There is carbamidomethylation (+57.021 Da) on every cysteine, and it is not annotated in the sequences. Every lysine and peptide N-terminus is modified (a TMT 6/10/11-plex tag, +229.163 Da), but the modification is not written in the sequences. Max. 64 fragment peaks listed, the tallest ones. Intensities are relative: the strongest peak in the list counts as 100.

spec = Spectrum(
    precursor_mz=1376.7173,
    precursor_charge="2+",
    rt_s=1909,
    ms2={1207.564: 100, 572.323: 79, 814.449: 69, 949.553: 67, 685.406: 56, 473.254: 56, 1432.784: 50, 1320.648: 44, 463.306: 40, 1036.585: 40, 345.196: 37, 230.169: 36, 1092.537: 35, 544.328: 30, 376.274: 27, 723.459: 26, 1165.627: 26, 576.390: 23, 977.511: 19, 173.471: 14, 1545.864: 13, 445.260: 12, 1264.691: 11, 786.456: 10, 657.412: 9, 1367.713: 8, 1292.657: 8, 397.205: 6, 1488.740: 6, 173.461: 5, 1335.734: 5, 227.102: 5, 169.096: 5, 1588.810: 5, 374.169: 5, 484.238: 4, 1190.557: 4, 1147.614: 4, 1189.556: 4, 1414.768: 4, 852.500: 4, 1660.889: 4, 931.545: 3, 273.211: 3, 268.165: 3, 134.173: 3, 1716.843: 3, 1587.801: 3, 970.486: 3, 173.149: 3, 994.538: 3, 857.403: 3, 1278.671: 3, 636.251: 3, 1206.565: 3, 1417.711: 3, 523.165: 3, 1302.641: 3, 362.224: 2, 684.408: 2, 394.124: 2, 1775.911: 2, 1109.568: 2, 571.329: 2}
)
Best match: DQVIEYDDLPAVESPEFLSK (confidence 0.99)
Modifications: only the fixed ones; Calculated mass: 2751.4260 Da; Error: -2.2 ppm; Share of listed intensity explained: 95%; From protein: UTP--glucose-1-phosphate uridylyltransferase (CTHT_0053750, G0SBJ0); Organism: Chaetomium thermophilum; Neutral mass: 2751.420 Da; Residues the ladder does not order: none
Fragment annotation: 169.096 is int. PA | 227.102 is int. PE | 230.169 is tag ion | 268.165 is int. PAV | 345.196 is b1 | 374.169 is int. PEF | 376.274 is y1 | 394.124 is int. YDD | 397.205 is int. DLPA | 445.260 is a2 | 463.306 is y2 | 473.254 is b2 | 484.238 is int. PAVES | 523.165 is int. EYDD | 544.328 is a3 | 572.323 is b3 | 576.390 is y3 | 657.412 is a4 | 685.406 is b4 | 723.459 is y4 | 786.456 is a5 | 814.449 is b5 | 852.500 is y5 | 931.545 is y6-H2O | 949.553 is y6 | 977.511 is b6 | 1036.585 is y7 | 1092.537 is b7 | 1147.614 is y8-H2O | 1165.627 is y8 | 1189.556 is b8-H2O | 1190.557 is b8-H2O isotope | 1207.564 is b8 | 1264.691 is y9 | 1292.657 is a9 | 1302.641 is b9-H2O | 1320.648 is b9 | 1335.734 is y10 | 1367.713 is precursor-H2O++ | 1414.768 is y11-H2O | 1417.711 is b10 | 1432.784 is y11 | 1488.740 is b11 | 1545.864 is y12 | 1587.801 is b12 | 1588.810 is b12 isotope | 1660.889 is y13 | 1716.843 is b13 | 1775.911 is y14

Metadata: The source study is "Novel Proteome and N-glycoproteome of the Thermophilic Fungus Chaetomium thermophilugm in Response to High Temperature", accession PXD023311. Sample source (organism): Thermochaetoides thermophila. Experimental condition: strain: CGMCC 3.17990; material: mycelium; medium: CCM medium; time: 3 days growth; temperature: 30, 50 and 55 °C mixed in one TMT set; fraction: 8. Protease: trypsin. Measured on Q Exactive Plus (HCD).